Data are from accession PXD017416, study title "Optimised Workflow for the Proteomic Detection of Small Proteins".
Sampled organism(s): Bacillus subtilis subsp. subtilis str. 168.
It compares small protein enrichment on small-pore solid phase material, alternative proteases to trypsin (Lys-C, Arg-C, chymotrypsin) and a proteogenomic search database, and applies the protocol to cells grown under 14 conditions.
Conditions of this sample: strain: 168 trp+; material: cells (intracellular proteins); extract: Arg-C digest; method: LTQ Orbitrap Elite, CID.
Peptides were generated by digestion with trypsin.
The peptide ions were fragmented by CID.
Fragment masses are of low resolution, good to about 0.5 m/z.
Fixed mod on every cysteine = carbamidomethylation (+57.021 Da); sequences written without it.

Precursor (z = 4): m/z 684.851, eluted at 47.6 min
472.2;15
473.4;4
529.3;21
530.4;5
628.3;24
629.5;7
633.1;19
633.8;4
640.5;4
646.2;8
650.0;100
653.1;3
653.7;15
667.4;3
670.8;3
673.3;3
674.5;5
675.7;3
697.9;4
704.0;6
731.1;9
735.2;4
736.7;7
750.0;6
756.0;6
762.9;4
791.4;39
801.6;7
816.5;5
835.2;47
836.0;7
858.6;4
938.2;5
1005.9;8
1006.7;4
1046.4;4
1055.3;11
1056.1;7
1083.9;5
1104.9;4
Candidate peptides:
1. YATDQIVEYAKEKQ[Deamidated]IDLVVGPEAR, probability 0.40
2. YATDQ[Deamidated]IVEYAKEKQIDLVVGPEAR, probability 0.25
3. YATDQIVEYAKEKQIDLVVGPEAR as its M+1 isotope, probability 0.15
4. other, probability 0.20
Fragment ions, taking the likeliest candidate:
835.2 → b14^2
791.4 → b7
628.3 → y6
529.3 → y5
633.1 → b16^3 or b11-H2O^2
472.2 → y4
1055.3 → b18^2
1005.9 → b17^2
530.4 → y5 13C
473.4 → y4 13C